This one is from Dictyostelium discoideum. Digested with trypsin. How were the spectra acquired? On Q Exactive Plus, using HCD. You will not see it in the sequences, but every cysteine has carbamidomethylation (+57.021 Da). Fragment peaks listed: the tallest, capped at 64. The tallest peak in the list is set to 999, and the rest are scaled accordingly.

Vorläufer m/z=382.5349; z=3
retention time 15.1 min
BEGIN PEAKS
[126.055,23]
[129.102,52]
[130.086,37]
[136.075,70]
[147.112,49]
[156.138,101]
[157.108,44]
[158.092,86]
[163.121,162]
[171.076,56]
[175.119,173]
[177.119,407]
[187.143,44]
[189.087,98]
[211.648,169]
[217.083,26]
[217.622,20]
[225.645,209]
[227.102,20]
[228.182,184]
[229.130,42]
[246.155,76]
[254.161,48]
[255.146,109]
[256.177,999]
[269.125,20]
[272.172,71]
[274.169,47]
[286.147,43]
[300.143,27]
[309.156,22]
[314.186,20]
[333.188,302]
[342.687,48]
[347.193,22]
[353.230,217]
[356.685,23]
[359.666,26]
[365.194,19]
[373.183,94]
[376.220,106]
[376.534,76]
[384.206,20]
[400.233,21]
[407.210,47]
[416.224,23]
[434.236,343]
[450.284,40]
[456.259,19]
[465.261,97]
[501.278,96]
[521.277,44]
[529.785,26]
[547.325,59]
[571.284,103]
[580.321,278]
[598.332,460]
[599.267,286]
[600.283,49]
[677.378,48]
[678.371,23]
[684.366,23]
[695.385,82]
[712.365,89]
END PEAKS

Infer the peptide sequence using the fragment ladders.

The precursor's neutral mass is 1144.583 Da, given m/z 382.5349 and charge 3+.

Stepping through the y ions from the C-terminus, beginning from water plus a proton (19.018):
y1 175.119: +156.101 = R
y2 246.155: +71.036 = A
y3 333.188: +87.033 = S
y4 434.236: +101.048 = T
y5 547.325: +113.089 = L/I
Delta mass, final y ion to intact peptide (MH+): 598.27 = a gap that this step does not resolve

With a proton (1.007) as the starting point, the b ladder from the N-terminus reads:
b2 217.083: +216.076 = perhaps D + T, or E + S (order unknown)
b3 373.183: +156.100 = R
b ion 712.365: +339.182 = a gap that this step does not resolve

Between the cleavages of b 373.183 and y 547.325, by the precursor mass: 226.09 = perhaps E + P (order unknown)

These singly charged ions give only part of the sequence: <216.076>R<226.09>LTSAR. I and L are not distinguished.

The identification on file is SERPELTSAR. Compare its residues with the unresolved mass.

216.076 Da is SE, whose residues add up to 216.075.
226.09 Da is PE, whose residues add up to 226.095.
The whole peptide comes to 1144.584 Da, against 1144.583 measured.

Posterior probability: 99%
Peak annotations: y1-H2O = 157.11, y1-NH3 = 158.09, y1 = 175.12, a2 = 189.09, b2 = 217.08, y4++ = 217.62, y2-NH3 = 229.13, y2 = 246.16, y5++ = 274.17, b5++ = 300.14, y3 = 333.19, b6++ = 356.69, b3 = 373.18, p-H2O+++ = 376.53, b7++ = 407.21, y4-H2O = 416.22, y4 = 434.24, y8-H2O++ = 456.26, y8++ = 465.26, y9-NH3++ = 521.28, y9++ = 529.79, y5 = 547.33, a6 = 684.37, b6 = 712.37
Probably mixed in: RVPPPPTQPR, 3+, precursor 382.22. Ions: b2 = 256.18, y2 = 272.17, b3 = 353.23, y3 = 400.23, b4 = 450.28, y4 = 501.28, y5 = 598.33, y6 = 695.39